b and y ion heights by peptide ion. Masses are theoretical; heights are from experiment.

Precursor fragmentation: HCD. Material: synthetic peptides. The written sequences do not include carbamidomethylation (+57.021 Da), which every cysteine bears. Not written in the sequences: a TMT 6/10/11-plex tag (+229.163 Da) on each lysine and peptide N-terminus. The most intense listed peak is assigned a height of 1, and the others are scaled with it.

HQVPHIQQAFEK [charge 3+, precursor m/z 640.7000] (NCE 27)
297.682  0.04 = b3(2+)
346.208  0.04 = b4(2+)
367.229  0.06 = b1
376.276  0.29 = y1
414.738  1.00 = b5(2+)
426.245  0.02 = y5(2+)
471.280  0.47 = b6(2+)
490.274  0.07 = y6(2+)
495.288  0.11 = b2
505.318  0.28 = y2
535.309  0.73 = b7(2+)
546.816  0.05 = y7(2+)
594.356  0.64 = b3
599.338  0.55 = b8(2+)
615.346  0.05 = y8(2+)
634.857  0.62 = b9(2+)
652.387  0.55 = y3
663.872  0.38 = y9(2+)
708.391  0.16 = b10(2+)
723.424  0.48 = y4
772.912  0.09 = b11(2+)
828.468  0.24 = b5
851.482  0.36 = y5
941.552  0.10 = b6
979.541  0.31 = y6
1092.625  0.08 = y7

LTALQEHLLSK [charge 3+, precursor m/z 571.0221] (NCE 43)
343.254  0.22 = b1
376.276  0.26 = y1
413.771  0.01 = y5(2+)
444.302  0.35 = b2
463.308  0.59 = y2
511.795  0.09 = b7(2+)
515.339  1.00 = b3
576.392  0.62 = y3
628.423  0.71 = b4
689.476  0.29 = y4
756.482  0.53 = b5
826.535  0.05 = y5
885.524  0.48 = b6
955.577  0.01 = y6
1022.583  0.01 = b7

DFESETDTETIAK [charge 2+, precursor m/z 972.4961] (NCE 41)
345.197  0.87 = b1
376.276  1.00 = y1
447.313  0.51 = y2
492.266  0.28 = b2
560.397  0.17 = y3
621.308  0.47 = b3
661.445  0.15 = y4
708.340  0.25 = b4
790.487  0.04 = y5
837.383  0.25 = b5
891.535  0.09 = y6
938.430  0.08 = b6
1053.457  0.32 = b7
1107.609  0.03 = y8
1154.505  0.08 = b8
1283.548  0.06 = b9
1384.595  0.03 = b10

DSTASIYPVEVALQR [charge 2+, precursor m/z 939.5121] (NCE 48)
175.119  0.86 = y1
303.178  0.15 = y2
345.197  1.00 = b1
416.262  0.09 = y3
432.229  0.46 = b2
487.299  0.11 = y4
533.277  0.50 = b3
604.314  0.54 = b4
691.346  0.88 = b5
715.410  0.03 = y6
804.430  0.32 = b6
814.478  0.01 = y7
911.531  0.07 = y8
967.493  0.15 = b7
1074.594  0.03 = y9

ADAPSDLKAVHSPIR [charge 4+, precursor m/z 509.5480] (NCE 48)
175.119  0.30 = y1
193.132  0.02 = y3(2+)
288.203  0.03 = y2
301.207  0.11 = b1
305.177  0.04 = y5(2+)
385.256  0.24 = y3
416.234  1.00 = b2
472.288  0.26 = y4
487.271  0.69 = b3
568.859  0.03 = y8(2+)
584.324  0.01 = b4
609.347  0.18 = y5
625.401  0.02 = y9(2+)
628.866  0.19 = b8(2+)
664.385  0.07 = b9(2+)
671.356  0.03 = b5
708.415  0.03 = y6
726.430  0.01 = y11(2+)
779.452  0.03 = y7
786.383  0.21 = b6
899.467  0.02 = b7

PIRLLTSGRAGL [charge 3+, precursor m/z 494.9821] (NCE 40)
132.102  0.23 = y1
189.123  0.24 = y2
260.160  0.06 = y3
298.708  0.45 = b3(2+)
327.223  0.05 = b1
355.250  0.05 = b4(2+)
411.792  0.08 = b5(2+)
416.262  0.02 = y4
440.307  0.42 = b2
462.316  0.08 = b6(2+)
473.283  0.14 = y5
505.832  0.10 = b7(2+)
522.320  0.08 = y10(2+)
534.342  0.25 = b8(2+)
560.315  0.51 = y6
578.862  0.03 = y11(2+)
596.408  0.02 = b3
661.363  1.00 = y7
774.447  0.45 = y8
887.531  0.26 = y9

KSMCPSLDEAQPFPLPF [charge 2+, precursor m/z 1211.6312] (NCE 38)
263.139  1.00 = y2
376.223  0.03 = y3
473.276  0.04 = y4
587.428  0.14 = b1
620.344  0.02 = y5
674.460  0.06 = b2
689.367  0.52 = b8(2+)
717.397  0.02 = y6
753.888  0.42 = b9(2+)
789.407  0.26 = b10(2+)
805.501  0.07 = b3
853.436  0.25 = b11(2+)
965.531  0.12 = b4
1149.616  0.03 = b6
1262.700  0.03 = b7
1377.727  0.10 = b8
1506.770  0.04 = b9
1577.807  0.04 = b10
1705.865  0.03 = b11

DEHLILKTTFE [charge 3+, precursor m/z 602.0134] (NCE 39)
148.060  0.05 = y1
295.129  0.11 = y2
306.153  1.00 = b3(2+)
345.197  0.24 = b1
362.695  0.49 = b4(2+)
419.237  0.11 = b5(2+)
474.240  0.50 = b2
475.779  0.02 = b6(2+)
611.299  0.81 = b3
654.408  0.06 = b7(2+)
724.383  0.14 = b4
837.467  0.04 = b5
854.482  0.09 = y5
950.551  0.02 = b6
967.566  0.11 = y6
1080.650  0.05 = y7

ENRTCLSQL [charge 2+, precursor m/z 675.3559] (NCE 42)
132.102  0.43 = y1
260.160  0.23 = y2
347.193  0.17 = y3
359.213  1.00 = b1
365.706  0.35 = b4(2+)
445.721  0.96 = b5(2+)
473.256  0.43 = b2
502.263  0.39 = b6(2+)
545.779  0.88 = b7(2+)
609.809  0.65 = b8(2+)
629.357  0.12 = b3
721.355  0.03 = y6
730.405  0.12 = b4
877.456  0.09 = y7
890.435  0.16 = b5
991.499  0.56 = y8
1003.519  0.09 = b6
1090.551  0.17 = b7

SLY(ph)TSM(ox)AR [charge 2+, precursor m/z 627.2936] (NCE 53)
175.119  1.00 = y1
246.156  0.45 = y2
317.202  0.81 = b1
430.286  0.77 = b2
673.316  0.21 = b3
774.364  0.05 = b4
861.396  0.03 = b5

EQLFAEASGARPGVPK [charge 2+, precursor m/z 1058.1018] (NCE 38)
359.213  0.67 = b1
376.276  0.07 = y1
473.328  1.00 = y2
487.271  0.87 = b2
584.854  0.13 = y10(2+)
600.355  0.58 = b3
629.418  0.06 = y4
695.370  0.12 = b11(2+)
726.471  0.44 = y5
747.424  0.40 = b4
818.461  0.22 = b5
878.999  0.10 = y15(2+)
947.504  0.27 = b6
1010.631  0.06 = y8
1018.541  0.17 = b7
1097.663  0.16 = y9
1105.573  0.08 = b8
1168.700  0.34 = y10
1233.631  0.07 = b10
1297.743  0.13 = y11
1368.780  0.35 = y12
1515.848  0.37 = y13
1628.932  0.10 = y14
1756.991  0.07 = y15

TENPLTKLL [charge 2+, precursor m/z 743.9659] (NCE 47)
331.218  0.69 = b1
460.260  0.94 = b2
514.339  0.01 = y7(2+)
574.303  1.00 = b3
602.444  0.17 = y3
621.877  0.04 = b7(2+)
671.356  0.28 = b4
703.492  0.20 = y4
784.440  0.22 = b5
816.576  0.05 = y5
885.488  0.11 = b6
913.628  0.13 = y6
1027.671  0.02 = y7
1156.714  0.01 = y8